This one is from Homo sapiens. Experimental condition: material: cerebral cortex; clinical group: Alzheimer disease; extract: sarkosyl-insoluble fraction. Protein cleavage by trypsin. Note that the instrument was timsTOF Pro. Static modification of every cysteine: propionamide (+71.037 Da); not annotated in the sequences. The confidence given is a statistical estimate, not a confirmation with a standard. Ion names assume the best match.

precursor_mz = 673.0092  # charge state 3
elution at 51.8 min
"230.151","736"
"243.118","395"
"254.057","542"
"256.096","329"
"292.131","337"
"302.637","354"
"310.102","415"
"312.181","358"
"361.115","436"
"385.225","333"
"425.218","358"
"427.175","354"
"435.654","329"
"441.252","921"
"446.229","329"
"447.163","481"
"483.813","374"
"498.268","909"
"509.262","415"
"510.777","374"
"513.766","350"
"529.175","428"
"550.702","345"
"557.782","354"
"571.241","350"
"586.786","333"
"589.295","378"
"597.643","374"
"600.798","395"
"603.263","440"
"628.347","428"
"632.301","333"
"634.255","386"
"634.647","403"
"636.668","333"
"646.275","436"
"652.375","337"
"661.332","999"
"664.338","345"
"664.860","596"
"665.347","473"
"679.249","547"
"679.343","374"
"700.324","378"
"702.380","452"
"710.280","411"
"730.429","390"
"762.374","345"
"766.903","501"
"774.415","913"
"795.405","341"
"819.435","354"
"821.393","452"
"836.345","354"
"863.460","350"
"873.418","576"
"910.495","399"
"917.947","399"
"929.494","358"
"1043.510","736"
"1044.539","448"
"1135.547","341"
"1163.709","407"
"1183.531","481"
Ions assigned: 230.15 y2 +T[Dehydrated]K, 441.25 y4 +PN, 498.27 y5 +G, 661.33 y6 +Y, 774.42 y7 +I, 1043.51 b9, 586.79 b10++ +E, 910.50 b8-H2O
Leading candidate: TFLRPSPEDEAIYGPNT[Dehydrated]K
Confidence in the match: 30%